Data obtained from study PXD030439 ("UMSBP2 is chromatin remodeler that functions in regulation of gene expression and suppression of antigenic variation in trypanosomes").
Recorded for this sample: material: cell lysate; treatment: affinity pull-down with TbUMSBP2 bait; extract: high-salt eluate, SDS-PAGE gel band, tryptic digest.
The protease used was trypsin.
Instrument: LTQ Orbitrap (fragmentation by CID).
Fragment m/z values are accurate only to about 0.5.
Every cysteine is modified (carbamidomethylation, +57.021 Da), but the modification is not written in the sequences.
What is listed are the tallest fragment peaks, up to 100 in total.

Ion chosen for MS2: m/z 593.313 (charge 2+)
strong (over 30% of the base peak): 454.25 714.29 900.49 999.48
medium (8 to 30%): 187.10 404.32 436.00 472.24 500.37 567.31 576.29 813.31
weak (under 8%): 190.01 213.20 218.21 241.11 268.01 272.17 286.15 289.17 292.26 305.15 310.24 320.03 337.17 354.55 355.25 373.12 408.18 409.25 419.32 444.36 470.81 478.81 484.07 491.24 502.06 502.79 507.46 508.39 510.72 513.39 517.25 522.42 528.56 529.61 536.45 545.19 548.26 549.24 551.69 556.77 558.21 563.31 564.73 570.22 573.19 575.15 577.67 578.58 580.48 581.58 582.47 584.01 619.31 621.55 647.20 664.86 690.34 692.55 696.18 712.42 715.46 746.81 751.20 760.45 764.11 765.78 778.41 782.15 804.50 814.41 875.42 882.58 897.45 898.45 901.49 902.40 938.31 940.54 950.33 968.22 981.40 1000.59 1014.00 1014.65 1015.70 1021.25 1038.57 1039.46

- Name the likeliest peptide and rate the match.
  SVVSVFYDAAK [99%]

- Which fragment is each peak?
  187.10 [b2], 286.15 [b3], 355.25 [b4-H2O], 373.12 [b4], 404.32 [y4], 454.25 [b5-H2O], 472.24 [b5], 500.37 [y9 2+], 567.31 [y5], 619.31 [b6], 714.29 [y6], 715.46 [y6 isotope], 813.31 [y7], 814.41 [y7 isotope], 897.45 [b8], 898.45 [b8 isotope], 900.49 [y8], 901.49 [y8 isotope], 999.48 [y9], 1000.59 [y9 isotope], 1039.46 [b10]

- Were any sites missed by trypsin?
  The peptide contains none.